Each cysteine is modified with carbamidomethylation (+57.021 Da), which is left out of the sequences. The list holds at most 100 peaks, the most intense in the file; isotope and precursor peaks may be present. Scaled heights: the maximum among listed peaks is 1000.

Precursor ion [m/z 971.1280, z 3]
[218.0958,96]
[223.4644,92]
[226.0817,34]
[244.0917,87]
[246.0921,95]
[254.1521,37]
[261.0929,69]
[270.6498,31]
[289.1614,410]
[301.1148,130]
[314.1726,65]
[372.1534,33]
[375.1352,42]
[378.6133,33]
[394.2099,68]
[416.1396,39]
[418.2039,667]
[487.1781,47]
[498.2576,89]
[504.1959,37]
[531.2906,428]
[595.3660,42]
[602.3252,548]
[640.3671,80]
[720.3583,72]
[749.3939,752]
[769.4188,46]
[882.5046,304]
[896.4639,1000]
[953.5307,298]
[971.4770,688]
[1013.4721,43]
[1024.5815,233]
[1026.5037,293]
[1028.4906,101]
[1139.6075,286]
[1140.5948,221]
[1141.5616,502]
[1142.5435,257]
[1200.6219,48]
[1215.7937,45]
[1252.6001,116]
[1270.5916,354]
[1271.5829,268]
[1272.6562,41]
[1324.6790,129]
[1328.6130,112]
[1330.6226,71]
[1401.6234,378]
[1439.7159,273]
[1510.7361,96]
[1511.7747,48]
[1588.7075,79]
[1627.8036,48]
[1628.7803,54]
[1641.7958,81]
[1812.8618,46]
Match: IAEIGRELAADGGADAMENMFFAIENR
Assignment confidence: firm, 99%
Not ruled out: n/a
Mods: none; Elemental formula: C124H195N35O42S2; Precursor error: -0.6 ppm; Backbone bonds with an ion: 18 of 26; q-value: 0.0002; Taxon: Nitrososphaera viennensis; Order not fixed by the main ion series: I1-E3, I4-R6, G12-A14, N19-M20, N26-R27
Peak labels: 218.0958: internal NM-CO | 226.0817: internal EN-H2O | 244.0917: internal EN | 246.0921: internal NM | 289.1614: y2 | 301.1148: internal ADGG | 314.1726: b3 | 375.1352: internal MEN | 418.2039: y3 | 531.2906: y4 | 602.3252: y5 | 640.3671: b6 | 720.3583: b15 2+ | 749.3939: y6 | 769.4188: b7 | 882.5046: b8 | 896.4639: y7 | 953.5307: b9 | 1024.5815: b10 | 1139.6075: b11 | 1141.5616: y9 | 1270.5916: y10 | 1324.6790: b14 | 1401.6234: y11 | 1439.7159: b15 | 1510.7361: b16 | 1641.7958: b17

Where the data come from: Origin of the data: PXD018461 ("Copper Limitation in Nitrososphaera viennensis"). In terms of species, the sample is from Nitrososphaera viennensis EN76. Sample details: strain: EN76; material: cells; treatment: copper limitation (TETA chelator); time: 13 days; extract: TRIzol protein extract. Digestion: trypsin. Instrument = Q Exactive Plus. Note that fragments of known charge are reported as if singly charged.